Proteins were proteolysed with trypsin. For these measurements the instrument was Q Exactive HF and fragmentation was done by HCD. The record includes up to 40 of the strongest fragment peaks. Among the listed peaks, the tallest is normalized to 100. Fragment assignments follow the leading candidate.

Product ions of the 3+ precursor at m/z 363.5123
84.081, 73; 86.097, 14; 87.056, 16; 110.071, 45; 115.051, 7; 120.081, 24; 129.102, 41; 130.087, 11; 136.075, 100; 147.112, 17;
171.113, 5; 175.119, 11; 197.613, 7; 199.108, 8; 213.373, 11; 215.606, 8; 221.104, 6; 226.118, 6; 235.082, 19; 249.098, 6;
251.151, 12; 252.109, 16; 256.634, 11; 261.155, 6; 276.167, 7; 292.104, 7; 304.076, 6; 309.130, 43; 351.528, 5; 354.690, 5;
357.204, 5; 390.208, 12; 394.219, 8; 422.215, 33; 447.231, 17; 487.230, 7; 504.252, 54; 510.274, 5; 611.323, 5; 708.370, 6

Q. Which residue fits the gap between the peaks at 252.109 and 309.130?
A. The observed gap, 57.021, agrees with the residue mass of glycine (G), 57.021.

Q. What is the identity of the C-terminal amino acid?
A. Arginine (R).

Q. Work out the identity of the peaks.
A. y1 +R = 175.12 | y2 +T = 276.17 | y3 +N = 390.21 | y4 +G = 447.23 | y5 +G = 504.25 | b2 +NH = 252.11 | b3 +G = 309.13 | b4 +I = 422.22 | y4-NH3++ = 215.61 | y5-NH3 = 487.23 | b2-NH3 = 235.08 | b3-NH3 = 292.10 | a1 = 87.06 | a4 = 394.22 | int GG = 115.05 | int GI = 171.11 | imm L/I = 86.10 | imm H = 110.07 | imm Y = 136.08

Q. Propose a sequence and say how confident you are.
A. NHGIYGGNTR 99%